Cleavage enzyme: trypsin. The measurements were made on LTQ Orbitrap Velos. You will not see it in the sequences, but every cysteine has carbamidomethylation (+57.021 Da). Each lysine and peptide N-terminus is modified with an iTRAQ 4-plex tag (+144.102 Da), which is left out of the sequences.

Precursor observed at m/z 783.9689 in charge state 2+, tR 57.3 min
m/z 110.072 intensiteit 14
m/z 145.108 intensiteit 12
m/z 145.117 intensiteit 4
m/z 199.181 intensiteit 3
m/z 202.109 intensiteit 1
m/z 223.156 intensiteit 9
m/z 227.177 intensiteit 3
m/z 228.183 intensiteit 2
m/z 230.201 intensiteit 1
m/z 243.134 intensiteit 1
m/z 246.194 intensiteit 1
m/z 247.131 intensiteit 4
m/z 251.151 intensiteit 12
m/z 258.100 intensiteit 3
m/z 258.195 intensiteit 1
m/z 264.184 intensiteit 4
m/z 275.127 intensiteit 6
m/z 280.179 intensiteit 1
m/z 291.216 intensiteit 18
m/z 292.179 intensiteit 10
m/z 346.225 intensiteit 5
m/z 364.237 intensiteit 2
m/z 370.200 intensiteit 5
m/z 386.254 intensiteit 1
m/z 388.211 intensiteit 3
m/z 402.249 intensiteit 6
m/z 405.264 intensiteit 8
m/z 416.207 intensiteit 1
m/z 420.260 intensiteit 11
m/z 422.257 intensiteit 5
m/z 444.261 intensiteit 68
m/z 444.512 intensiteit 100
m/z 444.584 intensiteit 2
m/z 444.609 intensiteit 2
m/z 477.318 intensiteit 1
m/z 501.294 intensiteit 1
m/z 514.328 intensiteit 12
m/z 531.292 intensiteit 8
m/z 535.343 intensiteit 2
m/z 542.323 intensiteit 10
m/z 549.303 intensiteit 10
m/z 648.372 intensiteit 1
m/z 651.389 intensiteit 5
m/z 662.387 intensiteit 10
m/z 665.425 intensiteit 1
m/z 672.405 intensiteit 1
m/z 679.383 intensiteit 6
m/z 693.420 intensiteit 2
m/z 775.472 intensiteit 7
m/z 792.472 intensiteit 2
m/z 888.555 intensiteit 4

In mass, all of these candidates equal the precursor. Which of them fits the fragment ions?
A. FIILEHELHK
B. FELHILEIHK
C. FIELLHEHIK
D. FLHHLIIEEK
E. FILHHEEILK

FLHHLIIEEK (D). b and y ions matched: 3 for A, 2 for B, 3 for C, 11 for D and 5 for E.

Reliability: 0.99
Fragment assignments:
110.07  H immonium
145.11  cleaved tag
199.18  int. LI-CO
223.16  int. LH-CO
227.18  int. LI
243.13  int. IE
247.13  int. HH-CO
251.15  int. LH
264.18  a1
275.13  int. HH
291.22  y1
292.18  b1
364.24  int. HLI
388.21  int. LHH
402.25  y2-H2O
405.26  b2
420.26  y2
477.32  int. HLII
501.29  int. LHHL
514.33  a3
531.29  y3-H2O
542.32  b3
549.30  y3
651.39  a4
662.39  y4
679.38  b4
775.47  y5
792.47  b5
888.56  y6